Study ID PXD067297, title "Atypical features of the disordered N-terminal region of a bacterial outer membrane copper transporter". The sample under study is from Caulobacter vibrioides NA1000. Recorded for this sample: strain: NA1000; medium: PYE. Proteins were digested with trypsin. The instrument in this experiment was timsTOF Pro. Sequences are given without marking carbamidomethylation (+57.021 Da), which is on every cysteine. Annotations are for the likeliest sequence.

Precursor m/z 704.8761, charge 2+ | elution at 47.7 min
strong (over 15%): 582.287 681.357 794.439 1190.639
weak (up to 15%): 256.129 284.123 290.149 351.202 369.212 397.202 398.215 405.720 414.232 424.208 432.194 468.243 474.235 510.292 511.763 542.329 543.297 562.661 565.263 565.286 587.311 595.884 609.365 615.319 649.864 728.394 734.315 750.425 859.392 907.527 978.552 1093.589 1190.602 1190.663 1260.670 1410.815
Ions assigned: 468.243 y4; 582.287 y5 +N; 681.357 y6 +V; 794.439 y7 +I; 907.527 y8 +L; 978.552 y9 +A; 1093.589 y10 +D; 1190.639 y11 +P; 615.319 b6; 728.394 b7 +I; 565.263 y5-NH3; 587.311 y11-NH3(2+); 284.123 internal-APD; 414.232 internal-IVNS; 510.292 internal-PDALI
Possible identities:
1) FAPDALIVNSFSK (99%)
Modifications: none
Formula: C66H101N15O19
Calculated monoisotopic mass: 1407.7398 Da
Explained intensity: 75%
Bond coverage: 8 of 12
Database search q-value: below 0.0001
Protein match: Aminotransferase (CCNA_02539, A0A0H3CCD5)